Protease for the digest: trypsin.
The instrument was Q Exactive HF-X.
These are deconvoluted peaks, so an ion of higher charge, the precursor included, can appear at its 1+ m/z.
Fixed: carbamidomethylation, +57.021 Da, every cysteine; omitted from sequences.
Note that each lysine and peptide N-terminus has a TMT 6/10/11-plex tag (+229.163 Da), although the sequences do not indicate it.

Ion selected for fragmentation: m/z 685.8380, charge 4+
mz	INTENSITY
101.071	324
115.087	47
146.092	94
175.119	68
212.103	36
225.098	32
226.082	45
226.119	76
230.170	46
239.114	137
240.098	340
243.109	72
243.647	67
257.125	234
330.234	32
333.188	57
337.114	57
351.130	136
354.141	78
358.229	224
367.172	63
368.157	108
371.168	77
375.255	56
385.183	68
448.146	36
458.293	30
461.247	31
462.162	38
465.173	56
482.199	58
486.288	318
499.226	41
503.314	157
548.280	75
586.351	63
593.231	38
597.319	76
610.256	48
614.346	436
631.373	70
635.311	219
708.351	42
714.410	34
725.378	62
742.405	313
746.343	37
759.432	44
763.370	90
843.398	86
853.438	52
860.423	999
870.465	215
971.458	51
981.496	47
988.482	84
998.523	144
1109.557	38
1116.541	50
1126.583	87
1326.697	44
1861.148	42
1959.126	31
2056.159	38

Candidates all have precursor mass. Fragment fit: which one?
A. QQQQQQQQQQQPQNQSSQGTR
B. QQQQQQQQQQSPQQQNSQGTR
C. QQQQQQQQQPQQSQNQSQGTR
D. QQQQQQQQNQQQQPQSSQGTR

Result: D, QQQQQQQQNQQQQPQSSQGTR. b and y ions matched to peaks: 13 for A, 11 for B, 11 for C and 16 for D.

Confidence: near certain, 99%
Labelled peaks:
- y1, 175.119
- y3, 333.188
- y4, 461.247
- y5, 548.280
- y6, 635.311
- y7, 763.370
- y8, 860.423
- y9, 988.482
- y10, 1116.541
- b1, 358.229
- b2, 486.288
- b3, 614.346
- b4, 742.405
- b5, 870.465
- b6, 998.523
- b7, 1126.583
- y7-NH3, 746.343
- y8-NH3, 843.398
- y9-NH3, 971.458
- b3-NH3, 597.319
- b4-NH3, 725.378
- b5-NH3, 853.438
- b6-NH3, 981.496
- b7-NH3, 1109.557
- a1, 330.234
- a2, 458.293
- a3, 586.351
- a4, 714.410
- internal QP, 226.119
- internal QN, 243.109
- internal QQ, 257.125
- internal QQN, 371.168
- internal QQQ, 385.183
- internal QQQN, 499.226
- Imm-Q, 101.071
- tag ion, 230.170